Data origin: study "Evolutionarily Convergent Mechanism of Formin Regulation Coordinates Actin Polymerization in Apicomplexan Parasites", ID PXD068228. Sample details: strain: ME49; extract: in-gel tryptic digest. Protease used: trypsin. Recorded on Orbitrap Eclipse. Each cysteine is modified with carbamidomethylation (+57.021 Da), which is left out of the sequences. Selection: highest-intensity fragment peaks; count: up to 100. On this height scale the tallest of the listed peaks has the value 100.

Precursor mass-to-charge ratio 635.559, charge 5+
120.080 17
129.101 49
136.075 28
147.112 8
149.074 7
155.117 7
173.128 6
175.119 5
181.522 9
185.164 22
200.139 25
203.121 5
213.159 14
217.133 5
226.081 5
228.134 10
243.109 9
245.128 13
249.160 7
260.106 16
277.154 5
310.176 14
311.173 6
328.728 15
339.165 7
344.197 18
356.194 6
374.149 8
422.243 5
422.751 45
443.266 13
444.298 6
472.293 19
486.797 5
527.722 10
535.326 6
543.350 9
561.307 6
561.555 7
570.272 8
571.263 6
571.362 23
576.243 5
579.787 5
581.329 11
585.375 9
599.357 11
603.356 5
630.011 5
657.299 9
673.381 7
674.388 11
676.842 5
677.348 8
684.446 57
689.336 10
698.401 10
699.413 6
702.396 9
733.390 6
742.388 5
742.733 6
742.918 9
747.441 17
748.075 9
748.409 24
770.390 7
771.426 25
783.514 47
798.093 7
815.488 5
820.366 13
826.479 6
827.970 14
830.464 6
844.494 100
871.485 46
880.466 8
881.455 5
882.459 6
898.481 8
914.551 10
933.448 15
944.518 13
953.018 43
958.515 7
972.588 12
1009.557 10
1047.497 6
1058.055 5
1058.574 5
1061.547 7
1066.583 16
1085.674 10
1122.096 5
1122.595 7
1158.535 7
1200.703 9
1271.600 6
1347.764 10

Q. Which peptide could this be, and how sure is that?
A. LVKPFVVMQNLYSLGHFDIKPPNLLYK
How sure: confident, 99%

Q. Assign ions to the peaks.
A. y7 844.494, b6 684.446, y1-H2O 129.101, b7 783.514, y15^2+ 871.485, y7^2+ 422.751, y16^2+ 953.018, immonium Y 136.075, y13^2+ 771.426, int. NL-CO 200.139, a2 185.164, int. VKPF 472.293, int. PFV 344.197, y6 747.441, immonium F 120.080, int. MQ 260.106, y18^2+ 1066.583, y2 310.176, b2 213.159, y14^2+ 827.970, int. PF 245.128, int. PFVV 443.266, y8 972.588, y11^2+ 674.388, y15^3+ 581.329, y9 1085.674, b8 914.551, int. NL 228.134, y17^2+ 1009.557, y11 1347.764, y12^2+ 742.918, b5 585.375, int. QN 243.109, y10 1200.703, int. MQN 374.149, y1 147.112, y19-NH3^2+ iso1 1122.595, y17^3+ 673.381, int. LY-CO 249.160, int. PPNLL 535.326, int. QNL 356.194, int. LY 277.154, int. PF-CO 217.133, int. PPNL 422.243, y19-NH3^2+ 1122.096, y8^2+ 486.797

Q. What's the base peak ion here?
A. Peak m/z 844.494 -> y7: the last 7 residues (PPNLLYK), charge 1+.

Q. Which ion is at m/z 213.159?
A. The peak at m/z 213.159 comes from b2, that is, the first 2 residues (LV), charge 1+.

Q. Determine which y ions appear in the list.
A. y1, y2, y6, y7, y8, y9, y10, y11, y12, y13, y14, y15, y16, y17 and y18.